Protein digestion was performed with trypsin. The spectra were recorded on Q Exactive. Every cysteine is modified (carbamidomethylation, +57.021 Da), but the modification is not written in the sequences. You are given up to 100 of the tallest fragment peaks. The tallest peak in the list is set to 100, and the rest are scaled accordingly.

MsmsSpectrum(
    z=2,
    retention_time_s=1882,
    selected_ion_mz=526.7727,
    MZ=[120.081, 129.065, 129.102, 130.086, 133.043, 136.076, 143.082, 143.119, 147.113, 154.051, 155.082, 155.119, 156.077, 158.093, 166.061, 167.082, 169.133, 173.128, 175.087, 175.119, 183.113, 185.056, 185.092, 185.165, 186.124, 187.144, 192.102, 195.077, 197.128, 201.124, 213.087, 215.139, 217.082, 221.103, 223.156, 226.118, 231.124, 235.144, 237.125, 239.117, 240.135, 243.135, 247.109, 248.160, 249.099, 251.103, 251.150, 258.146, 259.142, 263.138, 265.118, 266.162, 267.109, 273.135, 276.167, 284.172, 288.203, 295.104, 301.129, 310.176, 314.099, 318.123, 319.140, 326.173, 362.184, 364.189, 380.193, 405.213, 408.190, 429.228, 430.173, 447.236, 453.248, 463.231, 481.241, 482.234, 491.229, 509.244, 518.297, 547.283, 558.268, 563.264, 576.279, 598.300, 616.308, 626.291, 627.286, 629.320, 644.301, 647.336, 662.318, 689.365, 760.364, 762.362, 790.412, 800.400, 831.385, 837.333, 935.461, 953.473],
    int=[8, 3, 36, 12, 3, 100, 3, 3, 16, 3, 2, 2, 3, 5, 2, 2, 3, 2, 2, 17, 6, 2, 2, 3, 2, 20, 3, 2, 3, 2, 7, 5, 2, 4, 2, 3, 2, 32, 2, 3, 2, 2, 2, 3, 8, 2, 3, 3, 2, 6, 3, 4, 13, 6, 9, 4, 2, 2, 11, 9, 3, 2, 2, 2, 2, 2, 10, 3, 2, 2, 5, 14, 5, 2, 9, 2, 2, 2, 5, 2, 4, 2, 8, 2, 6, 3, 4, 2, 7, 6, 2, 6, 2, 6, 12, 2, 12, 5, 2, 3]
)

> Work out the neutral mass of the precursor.
Using (m/z − 1.00728) × 2, the mass is 1051.531 Da.

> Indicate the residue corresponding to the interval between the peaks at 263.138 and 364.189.
That is a gap of 101.051, so it matches threonine (T) (residue mass 101.048).

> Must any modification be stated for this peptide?
Negative.

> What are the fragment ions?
{"immonium Y": 136.076, "y(1)-H2O": 129.102, "a(2)": 235.144, "y(1)": 147.113, "y(3)": 447.236, "y(1)-NH3": 130.086, "y(6)": 790.412, "int(IEH)": 380.193, "int(TIEH)": 481.241, "y(2)": 310.176, "y(4)": 576.279, "y(5)": 689.365, "b(2)": 263.138, "int(EHY)": 430.173, "y(4)-H2O": 558.268, "y(7)": 953.473, "int(IEH-H2O)": 362.184, "y(7)-H2O": 935.461, "y(3)-H2O": 429.228, "b(3)": 364.189}

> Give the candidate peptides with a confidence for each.
VYTIEHYK
Conf.: 0.99
Competing matches: none

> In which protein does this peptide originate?
tRNA-2-methylthio-N(6)-dimethylallyladenosine synthase (miaB, Q73MD3), residues 289 to 296.